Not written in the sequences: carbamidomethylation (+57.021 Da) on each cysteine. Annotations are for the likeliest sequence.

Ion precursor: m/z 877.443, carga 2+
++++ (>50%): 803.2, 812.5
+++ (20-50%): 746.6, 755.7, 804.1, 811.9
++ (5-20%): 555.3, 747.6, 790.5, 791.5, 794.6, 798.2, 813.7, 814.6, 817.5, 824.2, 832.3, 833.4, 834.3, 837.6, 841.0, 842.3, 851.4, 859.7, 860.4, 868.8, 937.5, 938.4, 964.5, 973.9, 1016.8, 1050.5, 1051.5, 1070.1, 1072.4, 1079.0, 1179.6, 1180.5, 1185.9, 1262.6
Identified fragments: 817.5 [y(7)], 964.5 [y(8) +F], 790.5 [b(7)], 937.5 [b(8) +F], 1050.5 [b(9) +I], 1179.6 [b(10) +E], 811.9 [b(14)^2+]
ID: HINQPAEFIEDQSIL
Confidence: 90%
Not ruled out: none in contention
Mods: none
Formula: C78H120N20O26
Backbone bonds with an ion: 5 of 14
Source protein: Cadherin-13 (CDH13, P55290)
Protein positions: 37-51
Organism: Homo sapiens
Neutral mass: 1752.871 Da

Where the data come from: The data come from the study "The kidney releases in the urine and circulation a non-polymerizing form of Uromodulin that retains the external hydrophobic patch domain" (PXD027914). The sample under study is from Homo sapiens. Sample details: method: Orbitrap Fusion Lumos, chymotrypsin digest, CID. The digesting enzyme was chymotrypsin. Fragmentation was done with CID. Fragment m/z values are accurate only to about 0.5.